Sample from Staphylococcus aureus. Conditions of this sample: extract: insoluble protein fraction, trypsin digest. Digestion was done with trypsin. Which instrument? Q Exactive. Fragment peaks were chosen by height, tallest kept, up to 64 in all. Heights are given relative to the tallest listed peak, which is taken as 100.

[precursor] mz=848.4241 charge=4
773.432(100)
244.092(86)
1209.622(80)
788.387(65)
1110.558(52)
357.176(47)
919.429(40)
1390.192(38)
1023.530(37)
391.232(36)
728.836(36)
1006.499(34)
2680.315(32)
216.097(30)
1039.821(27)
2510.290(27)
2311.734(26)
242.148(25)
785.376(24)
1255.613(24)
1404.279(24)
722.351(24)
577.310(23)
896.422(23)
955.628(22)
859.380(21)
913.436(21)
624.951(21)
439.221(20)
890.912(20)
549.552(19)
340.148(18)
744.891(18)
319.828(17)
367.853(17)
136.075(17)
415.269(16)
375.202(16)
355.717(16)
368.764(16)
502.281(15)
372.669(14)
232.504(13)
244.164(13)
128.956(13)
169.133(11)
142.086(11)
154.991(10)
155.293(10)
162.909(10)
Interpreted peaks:
- y2, 244.16
- y3, 391.23
- y4, 577.31
- y6, 773.43
- y8, 1023.53
- y9, 1110.56
- y10, 1209.62
- b2, 244.09
- b3, 357.18
- y8-NH3, 1006.50
- b3-NH3, 340.15
- a2, 216.10
- int(LQ), 242.15
- imm. Y, 136.08
Best match: NELQQVGIMLEHFGGHDYIVSSYPVWFPK
Confidence in the match: good, 90%
Close rivals: nothing close
Chemical formula: C159H228N38O43S
Share of listed intensity explained: 43%
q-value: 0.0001
Organism: Staphylococcus aureus